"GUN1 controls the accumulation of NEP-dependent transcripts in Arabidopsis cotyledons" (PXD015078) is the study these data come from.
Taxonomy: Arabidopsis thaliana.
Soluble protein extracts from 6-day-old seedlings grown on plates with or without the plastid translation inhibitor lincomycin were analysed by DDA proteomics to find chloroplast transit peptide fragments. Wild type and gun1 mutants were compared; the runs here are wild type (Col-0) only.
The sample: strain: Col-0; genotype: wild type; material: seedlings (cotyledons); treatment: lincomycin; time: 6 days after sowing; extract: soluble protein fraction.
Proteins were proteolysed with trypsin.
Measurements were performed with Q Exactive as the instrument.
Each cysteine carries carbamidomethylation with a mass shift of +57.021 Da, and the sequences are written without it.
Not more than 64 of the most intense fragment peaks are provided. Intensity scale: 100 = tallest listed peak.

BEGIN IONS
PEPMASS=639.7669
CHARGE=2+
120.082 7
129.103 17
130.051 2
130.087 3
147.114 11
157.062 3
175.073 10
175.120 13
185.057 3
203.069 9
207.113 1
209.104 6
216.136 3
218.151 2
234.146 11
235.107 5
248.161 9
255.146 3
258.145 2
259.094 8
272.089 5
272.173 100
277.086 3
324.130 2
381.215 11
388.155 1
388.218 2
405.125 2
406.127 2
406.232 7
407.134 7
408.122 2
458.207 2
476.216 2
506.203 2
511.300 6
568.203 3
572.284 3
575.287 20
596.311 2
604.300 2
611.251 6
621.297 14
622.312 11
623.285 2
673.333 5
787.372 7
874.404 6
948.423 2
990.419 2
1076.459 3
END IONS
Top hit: DSSDSNTNADPR, 99%
Modifications: none; Theoretical neutral mass: 1277.5120 Da; Precursor mass error: +5.7 ppm; Intensity explained: 46%; Backbone bonds with an ion: 7 of 11
Annotated peaks: a2 (175.07), y1 (175.12), b2-H2O (185.06), b2 (203.07), y2-NH3 (255.15), b3-H2O (272.09), y2 (272.17), b4 (405.13), y5 (572.28), y6 (673.33), y7 (787.37), y8 (874.40), y10 (1076.46)